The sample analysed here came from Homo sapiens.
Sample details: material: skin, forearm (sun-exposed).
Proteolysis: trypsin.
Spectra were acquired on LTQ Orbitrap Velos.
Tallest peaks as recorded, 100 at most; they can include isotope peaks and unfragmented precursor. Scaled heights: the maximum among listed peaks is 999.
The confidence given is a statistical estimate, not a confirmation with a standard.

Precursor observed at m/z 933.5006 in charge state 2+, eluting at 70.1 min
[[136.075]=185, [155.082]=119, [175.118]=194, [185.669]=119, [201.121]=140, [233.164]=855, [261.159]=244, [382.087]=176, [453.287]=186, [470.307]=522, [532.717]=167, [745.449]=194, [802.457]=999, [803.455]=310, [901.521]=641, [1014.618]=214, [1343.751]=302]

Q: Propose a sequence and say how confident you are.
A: FLFDGSANLVGQFPVVR - 0.99

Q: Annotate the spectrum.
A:
- 175.118: y1
- 233.164: a2
- 261.159: b2
- 453.287: y4-NH3
- 470.307: y4
- 745.449: y6
- 802.457: y7
- 803.455: y7 13C
- 901.521: y8
- 1014.618: y9
- 1343.751: y13

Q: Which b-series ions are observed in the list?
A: b2.

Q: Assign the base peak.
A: Assignment for m/z 802.457: y7, i.e. the last 7 residues (GQFPVVR), charge 1+.

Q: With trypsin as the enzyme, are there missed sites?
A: Zero.